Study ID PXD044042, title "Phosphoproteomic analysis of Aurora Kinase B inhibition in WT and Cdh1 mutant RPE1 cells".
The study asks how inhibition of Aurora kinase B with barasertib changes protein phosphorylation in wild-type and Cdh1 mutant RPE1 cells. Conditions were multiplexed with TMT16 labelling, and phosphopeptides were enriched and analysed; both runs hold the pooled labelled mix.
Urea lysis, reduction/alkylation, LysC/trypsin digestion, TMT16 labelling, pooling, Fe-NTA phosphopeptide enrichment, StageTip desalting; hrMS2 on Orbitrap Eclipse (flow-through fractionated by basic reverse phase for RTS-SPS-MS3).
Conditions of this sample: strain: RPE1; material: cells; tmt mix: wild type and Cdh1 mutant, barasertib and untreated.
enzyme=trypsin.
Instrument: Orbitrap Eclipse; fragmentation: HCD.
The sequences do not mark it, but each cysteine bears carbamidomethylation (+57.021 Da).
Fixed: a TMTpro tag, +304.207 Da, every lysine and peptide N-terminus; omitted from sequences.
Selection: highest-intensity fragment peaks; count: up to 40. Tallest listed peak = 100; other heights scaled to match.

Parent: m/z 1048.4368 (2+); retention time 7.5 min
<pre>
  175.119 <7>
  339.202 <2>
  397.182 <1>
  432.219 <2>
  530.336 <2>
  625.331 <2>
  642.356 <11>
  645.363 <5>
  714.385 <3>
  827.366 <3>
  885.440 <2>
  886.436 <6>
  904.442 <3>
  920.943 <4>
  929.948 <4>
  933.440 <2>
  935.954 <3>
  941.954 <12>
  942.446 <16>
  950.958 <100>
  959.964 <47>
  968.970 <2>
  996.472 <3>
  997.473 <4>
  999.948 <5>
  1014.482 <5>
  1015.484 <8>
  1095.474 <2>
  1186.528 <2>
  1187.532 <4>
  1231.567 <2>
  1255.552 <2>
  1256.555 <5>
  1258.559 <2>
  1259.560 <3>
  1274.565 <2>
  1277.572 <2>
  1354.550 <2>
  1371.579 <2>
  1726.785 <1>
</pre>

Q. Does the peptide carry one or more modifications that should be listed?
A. Yes. What should be reported: phosphorylation on S1 and phosphorylation on S4.

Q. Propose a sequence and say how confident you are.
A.
* S(ph)RDS(ph)GDENEPIQER (prob. 0.99)

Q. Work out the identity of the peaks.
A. 175.12 -> y1 | 432.22 -> y3 | 530.34 -> b2-H3PO4 | 625.33 -> y5-NH3 | 642.36 -> y5 | 645.36 -> b3-H3PO4 | 885.44 -> y7 | 996.47 -> y8-H2O | 1014.48 -> y8 | 1186.53 -> y10 | 1255.55 -> y11-H3PO4

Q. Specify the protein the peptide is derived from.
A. Palladin (PALLD, Q8WX93), residues 1118 to 1131.